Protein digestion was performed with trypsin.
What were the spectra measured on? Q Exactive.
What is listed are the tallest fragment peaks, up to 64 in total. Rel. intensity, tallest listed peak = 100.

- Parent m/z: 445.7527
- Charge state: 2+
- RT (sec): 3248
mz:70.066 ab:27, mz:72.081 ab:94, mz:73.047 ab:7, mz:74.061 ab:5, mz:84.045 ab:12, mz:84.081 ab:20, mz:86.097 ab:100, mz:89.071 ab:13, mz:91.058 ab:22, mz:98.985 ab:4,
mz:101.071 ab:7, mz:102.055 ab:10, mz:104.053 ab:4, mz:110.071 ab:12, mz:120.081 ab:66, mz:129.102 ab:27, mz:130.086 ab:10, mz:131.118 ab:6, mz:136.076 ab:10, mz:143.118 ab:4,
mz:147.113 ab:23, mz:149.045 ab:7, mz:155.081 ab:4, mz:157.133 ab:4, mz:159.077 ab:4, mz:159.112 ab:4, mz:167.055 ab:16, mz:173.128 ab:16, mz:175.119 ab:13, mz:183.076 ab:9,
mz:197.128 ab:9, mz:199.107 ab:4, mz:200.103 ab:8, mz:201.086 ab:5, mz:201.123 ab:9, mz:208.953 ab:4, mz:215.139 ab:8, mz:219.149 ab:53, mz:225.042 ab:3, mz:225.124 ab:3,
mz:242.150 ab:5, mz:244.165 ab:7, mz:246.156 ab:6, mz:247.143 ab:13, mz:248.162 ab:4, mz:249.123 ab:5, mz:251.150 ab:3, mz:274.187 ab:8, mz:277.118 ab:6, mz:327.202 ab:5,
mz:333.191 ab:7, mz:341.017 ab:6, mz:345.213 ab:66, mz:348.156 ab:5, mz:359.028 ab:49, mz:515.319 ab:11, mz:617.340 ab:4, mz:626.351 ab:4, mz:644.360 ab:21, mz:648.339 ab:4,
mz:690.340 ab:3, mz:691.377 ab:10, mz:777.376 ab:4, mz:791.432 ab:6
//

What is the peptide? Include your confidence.
1) VFEAVPTK (confidence 99%)

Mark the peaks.
  70.066 Imm-P
  72.081 Imm-V
  74.061 Imm-T
  84.045 Imm-E-H2O
  84.081 Imm-K-NH3
  102.055 Imm-E
  120.081 Imm-F
  129.102 y1-H2O
  130.086 y1-NH3
  147.113 y1
  183.076 internal-EA-H2O
  197.128 internal-VP
  199.107 internal-PT
  201.086 internal-EA
  219.149 a2
  247.143 b2
  248.162 y2
  249.123 internal-FE-CO
  277.118 internal-FE
  327.202 y3-H2O
  345.213 y3
  348.156 internal-FEA
  515.319 y5
  626.351 y6-H2O
  644.360 y6
  791.432 y7

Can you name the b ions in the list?
b2.